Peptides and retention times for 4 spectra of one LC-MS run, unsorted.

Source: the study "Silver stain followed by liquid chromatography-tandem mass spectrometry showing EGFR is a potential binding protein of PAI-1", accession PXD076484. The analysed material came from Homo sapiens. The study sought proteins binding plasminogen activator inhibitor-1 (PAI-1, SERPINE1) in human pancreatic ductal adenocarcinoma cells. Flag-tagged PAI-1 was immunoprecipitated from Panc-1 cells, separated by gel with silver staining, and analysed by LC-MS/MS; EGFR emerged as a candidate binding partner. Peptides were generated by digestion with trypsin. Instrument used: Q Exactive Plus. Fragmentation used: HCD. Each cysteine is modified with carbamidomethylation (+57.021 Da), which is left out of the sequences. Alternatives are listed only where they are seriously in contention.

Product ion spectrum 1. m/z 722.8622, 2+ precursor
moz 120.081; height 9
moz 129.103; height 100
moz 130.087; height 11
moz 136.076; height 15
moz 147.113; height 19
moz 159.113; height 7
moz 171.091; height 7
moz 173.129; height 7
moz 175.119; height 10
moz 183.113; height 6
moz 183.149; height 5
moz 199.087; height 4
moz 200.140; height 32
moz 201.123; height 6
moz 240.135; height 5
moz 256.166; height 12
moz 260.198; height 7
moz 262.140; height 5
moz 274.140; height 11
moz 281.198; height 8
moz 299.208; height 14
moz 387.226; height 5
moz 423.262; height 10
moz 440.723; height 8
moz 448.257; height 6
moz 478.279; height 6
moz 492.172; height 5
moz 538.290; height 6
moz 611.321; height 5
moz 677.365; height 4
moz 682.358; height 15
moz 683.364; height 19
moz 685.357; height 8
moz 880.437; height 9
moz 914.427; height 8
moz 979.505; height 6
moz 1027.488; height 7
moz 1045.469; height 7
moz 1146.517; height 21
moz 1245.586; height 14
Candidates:
  AKVTMNDFDYLK (prob. 99%)
Peak annotations: y1-H2O 129.103 | b2 200.140 | y9 1146.517 | y1 147.113 | imm. Y 136.076 | b3 299.208 | y10 1245.586 | y1-NH3 130.087 | y3 423.262 | imm. F 120.081 | b3-H2O 281.198 | y5 685.357 | y7 914.427 | y8 1045.469 | y2 260.198 | int VT-CO 173.129 | int VT 201.123 | b2-NH3 183.113 | y4 538.290 | int NDFD 492.172
Elution time: 19.9 minutes

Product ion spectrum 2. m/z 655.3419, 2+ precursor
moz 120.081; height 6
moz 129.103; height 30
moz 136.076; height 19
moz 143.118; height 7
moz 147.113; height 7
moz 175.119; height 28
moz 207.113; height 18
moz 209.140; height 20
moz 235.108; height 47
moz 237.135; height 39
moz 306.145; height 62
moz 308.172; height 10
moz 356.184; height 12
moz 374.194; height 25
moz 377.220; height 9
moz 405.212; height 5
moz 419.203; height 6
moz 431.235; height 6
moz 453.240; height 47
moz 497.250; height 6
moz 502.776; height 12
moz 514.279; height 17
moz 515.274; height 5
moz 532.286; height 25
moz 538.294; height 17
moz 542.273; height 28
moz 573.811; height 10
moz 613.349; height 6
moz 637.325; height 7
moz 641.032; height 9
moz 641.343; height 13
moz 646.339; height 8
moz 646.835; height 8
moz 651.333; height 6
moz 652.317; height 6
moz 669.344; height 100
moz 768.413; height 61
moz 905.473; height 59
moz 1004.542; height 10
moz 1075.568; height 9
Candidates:
  YAAVHVHTNAAR (prob. 99%)
Peak annotations: y6 669.344 | b3 306.145 | y7 768.413 | y8 905.473 | b2 235.108 | y8^2 453.240 | int VH 237.135 | y1 175.119 | b5 542.273 | int HVH 374.194 | y5 532.286 | int VH-CO 209.140 | imm. Y 136.076 | a2 207.113 | y5-H2O 514.279 | y10^2 538.294 | b6 641.343 | y9^2 502.776 | int AVH 308.172 | y9 1004.542 | y11^2 573.811 | y10 1075.568 | a4 377.220 | precursor-NH3^2 646.835 | precursor-H2O^2 646.339 | b9^2 497.250 | a6 613.349 | y6-H2O 651.333 | y4 431.235 | y6-NH3 652.317 | b4 405.212
Elution time: 8.0 minutes

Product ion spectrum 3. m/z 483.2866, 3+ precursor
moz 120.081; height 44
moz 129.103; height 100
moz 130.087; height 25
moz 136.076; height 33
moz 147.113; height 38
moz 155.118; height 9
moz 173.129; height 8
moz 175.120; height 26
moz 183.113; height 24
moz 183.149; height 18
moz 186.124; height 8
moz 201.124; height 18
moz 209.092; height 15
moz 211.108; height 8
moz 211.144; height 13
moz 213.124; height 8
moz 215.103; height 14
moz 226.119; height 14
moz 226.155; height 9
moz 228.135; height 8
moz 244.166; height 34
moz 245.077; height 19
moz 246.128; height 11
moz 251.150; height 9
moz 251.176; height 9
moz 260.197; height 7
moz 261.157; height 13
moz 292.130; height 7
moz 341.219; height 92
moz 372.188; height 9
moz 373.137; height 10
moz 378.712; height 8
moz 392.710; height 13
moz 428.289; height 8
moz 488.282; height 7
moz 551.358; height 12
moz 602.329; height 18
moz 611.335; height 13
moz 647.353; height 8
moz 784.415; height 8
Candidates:
  NKYQIHIPLPPK (prob. 99%)
Peak annotations: y1-H2O 129.103 | y3 341.219 | y1 147.113 | y2 244.166 | imm. Y 136.076 | y1-NH3 130.087 | b2-NH3 226.119 | b6^2 392.710 | y5 551.358 | y2-H2O 226.155 | b5 647.353 | b6 784.415
Elution time: 16.1 minutes

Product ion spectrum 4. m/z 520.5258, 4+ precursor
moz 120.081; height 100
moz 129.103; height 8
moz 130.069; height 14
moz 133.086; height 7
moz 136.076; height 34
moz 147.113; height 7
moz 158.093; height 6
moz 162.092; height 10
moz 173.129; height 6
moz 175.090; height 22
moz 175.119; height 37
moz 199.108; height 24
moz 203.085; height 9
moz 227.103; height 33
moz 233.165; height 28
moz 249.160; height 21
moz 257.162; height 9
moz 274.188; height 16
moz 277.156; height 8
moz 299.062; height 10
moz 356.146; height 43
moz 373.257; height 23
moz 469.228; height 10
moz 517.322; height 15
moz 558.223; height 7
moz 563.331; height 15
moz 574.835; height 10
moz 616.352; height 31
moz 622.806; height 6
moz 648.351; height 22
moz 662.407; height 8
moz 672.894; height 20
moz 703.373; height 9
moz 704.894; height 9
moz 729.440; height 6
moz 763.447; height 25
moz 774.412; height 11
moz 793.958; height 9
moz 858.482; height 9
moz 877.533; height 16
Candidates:
  MAPEEIIM[+15.9949]DRPFLFVVR (prob. 99%)
Peak annotations: imm. F 120.081 | int PEE 356.146 | y1 175.119 | int PE 227.103 | y10-CH4SO^2 616.352 | y6-NH3 763.447 | int PE-CO 199.108 | y3 373.257 | y10^2 648.351 | a2 175.090 | y11-CH4SO^2 672.894 | y2 274.188 | y7 877.533 | y8^2 517.322 | y9^2 574.835 | int PEEI 469.228 | y2-NH3 257.162 | y11^2 704.894 | b2 203.085 | b5 558.223 | y1-NH3 158.093
Elution time: 31.3 minutes